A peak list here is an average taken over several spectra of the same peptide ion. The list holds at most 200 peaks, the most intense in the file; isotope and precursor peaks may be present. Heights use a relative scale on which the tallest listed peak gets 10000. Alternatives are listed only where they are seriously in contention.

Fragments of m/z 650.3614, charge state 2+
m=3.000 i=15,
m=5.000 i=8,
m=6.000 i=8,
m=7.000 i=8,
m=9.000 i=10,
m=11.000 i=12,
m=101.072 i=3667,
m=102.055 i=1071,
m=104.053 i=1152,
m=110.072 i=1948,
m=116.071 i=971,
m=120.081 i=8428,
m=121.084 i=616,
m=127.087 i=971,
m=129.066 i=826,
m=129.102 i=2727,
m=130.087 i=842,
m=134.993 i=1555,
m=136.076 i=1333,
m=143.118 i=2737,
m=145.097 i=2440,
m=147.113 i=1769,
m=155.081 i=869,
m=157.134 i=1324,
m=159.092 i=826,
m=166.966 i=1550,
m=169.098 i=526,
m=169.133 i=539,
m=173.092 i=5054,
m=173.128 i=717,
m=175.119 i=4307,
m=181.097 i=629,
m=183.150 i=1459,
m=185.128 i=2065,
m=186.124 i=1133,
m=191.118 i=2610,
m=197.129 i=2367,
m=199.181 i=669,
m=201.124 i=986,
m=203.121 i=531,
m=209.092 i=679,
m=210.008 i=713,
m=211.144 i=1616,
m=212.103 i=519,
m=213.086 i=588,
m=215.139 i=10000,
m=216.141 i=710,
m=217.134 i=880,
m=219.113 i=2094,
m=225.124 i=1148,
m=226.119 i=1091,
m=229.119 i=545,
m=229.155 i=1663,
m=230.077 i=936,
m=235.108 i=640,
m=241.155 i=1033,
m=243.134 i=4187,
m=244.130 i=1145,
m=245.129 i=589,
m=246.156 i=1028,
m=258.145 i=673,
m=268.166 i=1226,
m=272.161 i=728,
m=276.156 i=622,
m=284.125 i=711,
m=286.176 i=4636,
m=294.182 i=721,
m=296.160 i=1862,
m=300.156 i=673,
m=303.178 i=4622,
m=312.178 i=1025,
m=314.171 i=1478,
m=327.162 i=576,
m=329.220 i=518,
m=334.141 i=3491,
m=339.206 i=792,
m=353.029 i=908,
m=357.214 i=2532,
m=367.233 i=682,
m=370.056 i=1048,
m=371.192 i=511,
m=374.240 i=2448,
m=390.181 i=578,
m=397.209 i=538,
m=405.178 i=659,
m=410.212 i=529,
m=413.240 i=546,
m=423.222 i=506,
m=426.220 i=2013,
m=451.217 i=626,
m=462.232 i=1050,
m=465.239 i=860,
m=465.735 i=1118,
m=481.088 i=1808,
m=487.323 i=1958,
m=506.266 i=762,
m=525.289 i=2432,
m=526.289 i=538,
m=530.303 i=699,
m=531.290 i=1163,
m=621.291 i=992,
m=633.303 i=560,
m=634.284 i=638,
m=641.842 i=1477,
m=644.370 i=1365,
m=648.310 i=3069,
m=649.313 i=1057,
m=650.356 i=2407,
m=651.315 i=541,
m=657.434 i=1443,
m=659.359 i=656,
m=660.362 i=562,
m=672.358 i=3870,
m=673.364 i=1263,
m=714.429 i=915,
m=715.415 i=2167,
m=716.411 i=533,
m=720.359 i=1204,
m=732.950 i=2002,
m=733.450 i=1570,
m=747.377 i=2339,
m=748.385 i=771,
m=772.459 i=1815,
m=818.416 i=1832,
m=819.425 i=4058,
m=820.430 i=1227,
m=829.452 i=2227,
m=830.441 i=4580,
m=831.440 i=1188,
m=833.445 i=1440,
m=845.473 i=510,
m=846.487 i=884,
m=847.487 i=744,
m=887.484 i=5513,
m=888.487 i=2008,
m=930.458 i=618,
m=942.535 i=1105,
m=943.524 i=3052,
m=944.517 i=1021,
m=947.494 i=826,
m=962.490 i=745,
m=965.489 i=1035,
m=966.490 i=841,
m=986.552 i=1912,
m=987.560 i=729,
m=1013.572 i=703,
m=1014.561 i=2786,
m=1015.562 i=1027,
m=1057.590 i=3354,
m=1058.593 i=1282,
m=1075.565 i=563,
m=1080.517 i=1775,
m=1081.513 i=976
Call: EIAVDDGILGGLK - very strong
Modifications: none
Molecular formula: C57H98N14O20
Calculated monoisotopic mass: 1298.7082 Da
Matched intensity: 27%
Backbone bonds with an ion: 8 of 12
Ion assignments: [(102.055, "a(1)"), (129.102, "y(1)-H2O"), (130.087, "y(1)-NH3"), (147.113, "y(1)"), (215.139, "a(2)"), (216.141, "a(2) 13C"), (225.124, "b(2)-H2O"), (243.134, "b(2)"), (286.176, "a(3)"), (296.160, "b(3)-H2O"), (314.171, "b(3)"), (329.220, "y(7) 2+"), (357.214, "y(4)-NH3"), (374.240, "y(4)"), (413.240, "b(4)"), (487.323, "y(5)"), (641.842, "precursor-NH3 2+"), (650.356, "precursor 2+"), (657.434, "y(7)"), (772.459, "y(8)"), (887.484, "y(9)"), (888.487, "y(9) 13C"), (965.489, "b(10)-H2O"), (966.490, "b(10)-H2O 13C"), (986.552, "y(10)"), (987.560, "y(10) 13C"), (1057.590, "y(11)"), (1058.593, "y(11) 13C")]

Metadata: Derived from Escherichia coli. Peptides were fragmented with HCD.